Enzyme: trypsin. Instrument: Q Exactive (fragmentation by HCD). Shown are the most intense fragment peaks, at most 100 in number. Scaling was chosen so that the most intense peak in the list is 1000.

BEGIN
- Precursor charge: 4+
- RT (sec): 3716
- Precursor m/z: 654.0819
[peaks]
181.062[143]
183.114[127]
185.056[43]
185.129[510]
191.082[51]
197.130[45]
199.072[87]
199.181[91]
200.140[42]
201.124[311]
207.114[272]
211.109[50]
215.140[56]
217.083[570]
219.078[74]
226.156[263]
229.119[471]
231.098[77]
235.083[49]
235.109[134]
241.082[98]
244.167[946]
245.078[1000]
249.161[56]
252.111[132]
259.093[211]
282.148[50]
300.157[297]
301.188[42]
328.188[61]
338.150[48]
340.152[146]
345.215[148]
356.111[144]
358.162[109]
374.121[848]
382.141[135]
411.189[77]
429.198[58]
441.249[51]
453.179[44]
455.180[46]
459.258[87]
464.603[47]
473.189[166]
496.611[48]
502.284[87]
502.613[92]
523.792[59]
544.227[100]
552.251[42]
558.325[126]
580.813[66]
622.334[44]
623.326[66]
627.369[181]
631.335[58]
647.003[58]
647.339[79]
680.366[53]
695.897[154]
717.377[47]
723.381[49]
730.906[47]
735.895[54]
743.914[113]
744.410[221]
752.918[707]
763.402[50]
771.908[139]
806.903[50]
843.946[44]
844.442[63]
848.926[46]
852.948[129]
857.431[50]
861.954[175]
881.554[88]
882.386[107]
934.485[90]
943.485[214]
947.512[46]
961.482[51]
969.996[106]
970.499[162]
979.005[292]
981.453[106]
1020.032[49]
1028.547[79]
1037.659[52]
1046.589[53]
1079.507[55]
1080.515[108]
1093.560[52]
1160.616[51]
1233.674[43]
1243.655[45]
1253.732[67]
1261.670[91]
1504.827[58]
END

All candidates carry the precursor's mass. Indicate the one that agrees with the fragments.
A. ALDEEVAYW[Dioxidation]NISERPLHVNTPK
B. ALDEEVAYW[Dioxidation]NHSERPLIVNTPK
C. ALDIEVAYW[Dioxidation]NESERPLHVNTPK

Answer: B
Matching the b and y ions to the spectrum gives 15 for A, 19 for B and 6 for C.

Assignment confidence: probable
Ions assigned:
185.129  b_2
226.156  y_2-18
244.167  y_2
282.148  b_3-18
300.157  b_3
328.188  y_3-17
340.152  internal LDE-18
345.215  y_3
356.111  internal DEE-18
358.162  internal LDE
374.121  internal DEE
411.189  b_4-18
429.198  b_4
441.249  y_4-18
453.179  internal AYW[Dioxidation]
459.258  y_4
473.189  internal DEEV
502.284  y_13^3+
552.251  internal VAYW[Dioxidation]
558.325  y_5
627.369  y_11^2+
695.897  y_12^2+
743.914  y_13-18^2+
744.410  y_13-17^2+
752.918  y_13^2+
852.948  y_14-18^2+
861.954  y_14^2+
881.554  y_8
934.485  y_15-18^2+
943.485  y_15^2+
969.996  y_16-18^2+
970.499  y_16-17^2+
979.005  y_16^2+
1020.032  y_17-17^2+
1028.547  y_17^2+
1037.659  y_9
1253.732  y_11
1504.827  y_13